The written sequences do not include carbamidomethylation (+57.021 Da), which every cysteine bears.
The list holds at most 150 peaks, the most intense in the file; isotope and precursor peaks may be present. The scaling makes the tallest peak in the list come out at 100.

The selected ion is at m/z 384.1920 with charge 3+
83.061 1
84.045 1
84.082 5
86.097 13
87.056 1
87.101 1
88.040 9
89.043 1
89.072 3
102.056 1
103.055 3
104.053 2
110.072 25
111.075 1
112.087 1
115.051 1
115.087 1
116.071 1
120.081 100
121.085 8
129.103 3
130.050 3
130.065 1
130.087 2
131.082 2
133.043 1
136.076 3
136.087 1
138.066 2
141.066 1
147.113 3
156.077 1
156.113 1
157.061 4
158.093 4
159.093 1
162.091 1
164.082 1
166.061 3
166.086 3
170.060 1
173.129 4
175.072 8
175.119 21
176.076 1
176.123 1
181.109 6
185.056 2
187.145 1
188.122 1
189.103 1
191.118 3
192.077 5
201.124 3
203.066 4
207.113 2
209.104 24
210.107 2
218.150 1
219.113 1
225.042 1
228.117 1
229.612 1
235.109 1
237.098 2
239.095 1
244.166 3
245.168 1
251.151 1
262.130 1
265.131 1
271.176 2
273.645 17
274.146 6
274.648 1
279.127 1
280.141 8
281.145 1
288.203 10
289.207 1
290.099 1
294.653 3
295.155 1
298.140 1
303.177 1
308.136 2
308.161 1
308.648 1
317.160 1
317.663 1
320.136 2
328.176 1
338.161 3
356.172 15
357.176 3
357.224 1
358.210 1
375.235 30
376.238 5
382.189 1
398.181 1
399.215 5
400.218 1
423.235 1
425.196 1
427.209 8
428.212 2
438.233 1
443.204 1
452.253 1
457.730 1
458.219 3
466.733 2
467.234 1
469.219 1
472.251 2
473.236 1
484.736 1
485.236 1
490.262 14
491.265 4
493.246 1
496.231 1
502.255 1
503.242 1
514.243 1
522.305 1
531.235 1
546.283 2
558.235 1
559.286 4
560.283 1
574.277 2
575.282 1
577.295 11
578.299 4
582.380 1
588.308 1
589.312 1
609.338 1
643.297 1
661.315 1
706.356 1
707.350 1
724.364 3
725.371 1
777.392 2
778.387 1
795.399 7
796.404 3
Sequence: FAHAFSDSLR (confidence 0.99)
Modifications: none | Precursor error: -2.2 ppm | Explained intensity: 76% | Cleavages seen: 9 of 9 | Protein match: TonB-dependent siderophore receptor (Pden_4373, A1BA93) | Position in protein: 324-333 | Precursor neutral mass: 1149.554 Da
Peak labels: 175.119 (y1), 288.203 (y2), 375.235 (y3), 188.122 (y3++), 490.262 (y4), 577.295 (y5), 724.364 (y6), 795.399 (y7), 466.733 (y8++), 502.255 (y9++), 219.113 (b2), 356.172 (b3), 427.209 (b4), 574.277 (b5), 661.315 (b6), 158.093 (y1-NH3), 271.176 (y2-NH3), 357.224 (y3-H2O), 358.210 (y3-NH3), 472.251 (y4-H2O), 473.236 (y4-NH3), 559.286 (y5-H2O), 706.356 (y6-H2O), 777.392 (y7-H2O), 457.730 (y8-H2O++), 458.219 (y8-NH3++), 493.246 (y9-H2O++), 338.161 (b3-H2O), 643.297 (b6-H2O), 191.118 (a2), 328.176 (a3), 399.215 (a4), 546.283 (a5), 173.129 (SL-CO internal), 175.072 (SD-CO internal), 181.109 (AH-CO internal), 185.056 (SD-H2O internal), 201.124 (SL internal), 203.066 (SD internal), 207.113 (FS-CO internal), 209.104 (AH internal), 235.109 (FS internal), 280.141 (AHA internal), 290.099 (SDS internal), 443.204 (HAFS internal), 86.097 (imm L/I), 88.040 (imm D), 110.072 (imm H), 112.087 (imm R-NH3), 120.081 (imm F), 87.101 (imm L/I isotope), 89.043 (imm D isotope), 111.075 (imm H isotope), 121.085 (imm F isotope), 176.076 (SD-CO internal isotope), 176.123 (y1 isotope), 210.107 (AH internal isotope), 281.145 (AHA internal isotope), 289.207 (y2 isotope), 357.176 (b3 isotope), 376.238 (y3 isotope), 400.218 (a4 isotope), 428.212 (b4 isotope), 467.234 (y8++ isotope), 491.265 (y4 isotope), 575.282 (b5 isotope), 578.299 (y5 isotope), 725.371 (y6 isotope), 796.404 (y7 isotope)

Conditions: Sample from Paracoccus denitrificans PD1222. Conditions of this sample: strain: PD1222; material: cells; time: mid-exponential phase; extract: SDS lysate, tryptic peptides (SP3). Proteolysis was carried out with trypsin. For these measurements the instrument was Q Exactive.